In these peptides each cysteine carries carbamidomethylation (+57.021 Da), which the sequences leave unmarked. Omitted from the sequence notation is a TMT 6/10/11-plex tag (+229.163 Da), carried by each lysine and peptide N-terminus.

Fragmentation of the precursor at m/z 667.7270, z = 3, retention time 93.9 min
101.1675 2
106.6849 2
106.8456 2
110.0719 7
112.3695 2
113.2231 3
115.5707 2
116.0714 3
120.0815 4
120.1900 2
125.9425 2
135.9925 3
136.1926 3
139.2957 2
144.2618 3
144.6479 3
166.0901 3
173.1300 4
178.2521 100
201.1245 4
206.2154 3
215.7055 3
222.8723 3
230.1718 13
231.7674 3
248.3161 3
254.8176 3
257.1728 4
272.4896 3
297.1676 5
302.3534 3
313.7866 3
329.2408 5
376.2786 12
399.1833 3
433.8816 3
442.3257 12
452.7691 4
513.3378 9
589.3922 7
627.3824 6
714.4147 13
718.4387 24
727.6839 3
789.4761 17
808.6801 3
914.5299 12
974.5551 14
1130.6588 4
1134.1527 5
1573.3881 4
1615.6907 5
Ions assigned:
- b4, 718.44
- b5, 789.48
- b7, 974.56
- whole tag, 230.17
- y4, 714.41
- y6, 914.53
- y1, 376.28
- b2, 442.33
- y2, 513.34
- b3, 589.39
- immonium H, 110.07
- y3, 627.38
- b1, 329.24
- immonium F, 120.08
- y2++, 257.17
Top hit: VLFEAQGISLSNHK, probability 0.99
Formula: C85[13C]8H151N21[15N]2O25
Calculated monoisotopic mass: 2000.1461 Da
Explained intensity: 43%
Cleavages seen: 11 of 13
Organism: Desulfitobacterium hafniense
Precursor neutral mass: 2000.159 Da

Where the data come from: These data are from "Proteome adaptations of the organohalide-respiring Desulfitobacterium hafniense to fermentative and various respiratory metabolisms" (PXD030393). The sample was obtained from Desulfitobacterium hafniense DCB-2. Conditions of this sample: strain: DCB-2; material: cells; extract: OFF-Gel peptide fraction; fraction: 10. Enzymatic digestion was performed using trypsin. MS/MS on Orbitrap Fusion Lumos, fragmentation by HCD.